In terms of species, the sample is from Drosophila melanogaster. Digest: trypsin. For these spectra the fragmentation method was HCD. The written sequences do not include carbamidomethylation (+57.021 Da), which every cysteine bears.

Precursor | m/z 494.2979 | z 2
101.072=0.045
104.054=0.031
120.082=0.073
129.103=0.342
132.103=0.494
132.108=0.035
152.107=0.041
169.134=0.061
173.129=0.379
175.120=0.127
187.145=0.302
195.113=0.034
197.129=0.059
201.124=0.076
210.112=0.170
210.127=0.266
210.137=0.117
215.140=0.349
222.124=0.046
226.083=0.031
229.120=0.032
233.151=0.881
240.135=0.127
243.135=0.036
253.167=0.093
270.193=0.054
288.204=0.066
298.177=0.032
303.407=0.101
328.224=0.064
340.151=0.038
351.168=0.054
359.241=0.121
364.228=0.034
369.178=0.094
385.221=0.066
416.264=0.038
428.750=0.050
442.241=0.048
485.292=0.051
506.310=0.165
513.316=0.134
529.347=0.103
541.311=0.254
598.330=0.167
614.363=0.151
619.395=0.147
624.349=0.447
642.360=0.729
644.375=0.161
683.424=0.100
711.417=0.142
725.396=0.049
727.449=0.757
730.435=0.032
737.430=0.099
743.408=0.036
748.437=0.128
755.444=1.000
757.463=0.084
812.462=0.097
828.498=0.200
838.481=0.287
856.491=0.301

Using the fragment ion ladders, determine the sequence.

The precursor m/z of 494.2979 at charge 2+ translates to a neutral mass of 986.581 Da.

b ions, from the N-terminus, starting at a proton (1.007):
b2 270.193: +269.186 = perhaps L/I + R (order unknown)
b3 385.221: +115.028 = D
b4 442.241: +57.020 = G
b5 541.311: +99.070 = V
b6 642.360: +101.049 = T
b7 755.444: +113.084 = L/I
b8 856.491: +101.047 = T
(MH+ - H2O) less the final b ion: 113.09 = L/I

Result: [269.186]DGVTLTL, incomplete where a mass is shown. Leu and Ile weigh the same, so both are written L.

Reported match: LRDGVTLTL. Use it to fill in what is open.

- LR: calculated 269.185, observed 269.186
Whole peptide: calculated 986.576 Da, measured 986.581.

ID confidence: very high, 99%
Annotation:
- 132.10: y1
- 173.13: internal VT-CO
- 201.12: internal VT
- 215.14: y2-H2O
- 233.15: y2
- 253.17: b2-NH3
- 270.19: b2
- 328.22: y3-H2O
- 385.22: b3
- 428.75: b8^2+
- 442.24: b4
- 485.29: precursor-H2O^2+
- 513.32: a5
- 541.31: b5
- 614.36: a6
- 624.35: b6-H2O
- 642.36: b6
- 727.45: a7
- 737.43: b7-H2O
- 755.44: b7
- 828.50: a8
- 838.48: b8-H2O
- 856.49: b8